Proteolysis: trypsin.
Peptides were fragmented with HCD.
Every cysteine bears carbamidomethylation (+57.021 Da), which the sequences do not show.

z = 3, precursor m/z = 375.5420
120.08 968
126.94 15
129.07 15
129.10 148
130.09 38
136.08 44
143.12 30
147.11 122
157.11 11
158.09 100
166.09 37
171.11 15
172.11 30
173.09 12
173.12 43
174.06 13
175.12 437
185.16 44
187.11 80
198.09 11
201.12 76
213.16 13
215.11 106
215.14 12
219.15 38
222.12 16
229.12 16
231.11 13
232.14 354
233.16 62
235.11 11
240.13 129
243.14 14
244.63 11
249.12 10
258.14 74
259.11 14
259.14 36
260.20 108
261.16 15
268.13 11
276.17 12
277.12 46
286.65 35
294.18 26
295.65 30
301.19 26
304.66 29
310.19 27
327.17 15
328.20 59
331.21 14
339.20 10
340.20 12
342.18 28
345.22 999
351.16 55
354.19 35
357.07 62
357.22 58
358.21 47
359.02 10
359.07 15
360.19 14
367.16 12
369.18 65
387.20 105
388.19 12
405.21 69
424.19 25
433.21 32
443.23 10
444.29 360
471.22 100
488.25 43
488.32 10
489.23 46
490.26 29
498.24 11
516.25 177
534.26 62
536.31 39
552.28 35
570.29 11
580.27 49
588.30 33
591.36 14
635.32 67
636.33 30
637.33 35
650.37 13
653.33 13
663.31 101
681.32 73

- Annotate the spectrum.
  F immonium 120.08; internal-LG-CO 143.12; y1-H2O 157.11; y1-NH3 158.09; internal-LG 171.11; y3^2 173.12; y1 175.12; internal-VL-CO 185.16; internal-VL 213.16; y2-NH3 215.11; y2 232.14; b2-H2O 240.13; internal-EF-CO 249.12; b2 258.14; internal-EF-H2O 259.11; internal-EF 277.12; y3-NH3 328.20; y3 345.22; b3-H2O 369.18; internal-KEF-H2O 387.20; internal-KEF 405.21; internal-EFF 424.19; y4 444.29; b4-H2O 516.25; b4 534.26; internal-KEFF 552.28; y5 591.36; a5 653.33; b5-H2O 663.31; b5 681.32

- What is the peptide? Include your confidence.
  EKEFFVLGR [0.99]

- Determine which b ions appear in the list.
  b2, b4 and b5.